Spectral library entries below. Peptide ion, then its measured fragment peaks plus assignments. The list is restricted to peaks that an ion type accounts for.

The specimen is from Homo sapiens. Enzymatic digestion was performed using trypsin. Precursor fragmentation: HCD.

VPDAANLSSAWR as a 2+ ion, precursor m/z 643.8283
> (1187.58 22) (y11)
> (1090.53 73) (y10)
> (975.50 53) (y9)
> (904.46 52) (y8)
> (833.43 69) (y7)
> (719.38 36) (y6)
> (606.30 80) (y5)
> (594.29 100) (y11^2)
> (519.27 24) (y4)
> (469.20 11) (internal PDAAN)
> (383.19 13) (b4)
> (355.16 26) (internal PDAA)
> (312.15 13) (b3)
> (284.12 50) (internal PDA)
> (213.09 51) (internal PD)
> (197.13 14) (b2)
> (185.09 18) (internal PD-CO)
> (175.12 40) (y1)
> (169.13 25) (a2)
Certainty: firm, 99%